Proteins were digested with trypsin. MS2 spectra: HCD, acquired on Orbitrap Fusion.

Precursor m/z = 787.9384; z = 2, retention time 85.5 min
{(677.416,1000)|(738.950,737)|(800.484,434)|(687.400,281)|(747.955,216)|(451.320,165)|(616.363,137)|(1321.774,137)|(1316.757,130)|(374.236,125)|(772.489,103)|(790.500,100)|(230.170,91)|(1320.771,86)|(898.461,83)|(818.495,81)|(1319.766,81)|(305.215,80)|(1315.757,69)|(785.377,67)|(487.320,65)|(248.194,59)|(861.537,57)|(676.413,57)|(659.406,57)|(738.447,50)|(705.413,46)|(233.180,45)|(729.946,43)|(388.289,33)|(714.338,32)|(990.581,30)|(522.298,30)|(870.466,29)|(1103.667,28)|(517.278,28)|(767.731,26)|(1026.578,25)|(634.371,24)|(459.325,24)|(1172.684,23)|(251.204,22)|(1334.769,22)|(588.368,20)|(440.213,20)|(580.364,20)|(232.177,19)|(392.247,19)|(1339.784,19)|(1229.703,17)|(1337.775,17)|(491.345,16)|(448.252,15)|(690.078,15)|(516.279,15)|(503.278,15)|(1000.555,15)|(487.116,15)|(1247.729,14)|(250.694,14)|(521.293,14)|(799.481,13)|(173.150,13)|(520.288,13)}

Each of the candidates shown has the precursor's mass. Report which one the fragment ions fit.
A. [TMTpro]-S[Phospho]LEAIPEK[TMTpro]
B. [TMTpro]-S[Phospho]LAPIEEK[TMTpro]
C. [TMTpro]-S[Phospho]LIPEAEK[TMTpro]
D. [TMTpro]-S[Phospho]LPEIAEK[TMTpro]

The answer is A.

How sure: very high, 99%
Ion assignments: 305.215 tag ion; 451.320 y1; 487.320 b2-H3PO4; 580.364 y2; 616.363 b3-H3PO4; 659.406 y3-H2O; 677.416 y3; 687.400 b4-H3PO4; 714.338 b3; 738.950 precursor-H3PO4^2; 772.489 y4-H2O; 785.377 b4; 790.500 y4; 800.484 b5-H3PO4; 861.537 y5; 870.466 a5; 898.461 b5; 990.581 y6; 1026.578 b7-H3PO4; 1103.667 y7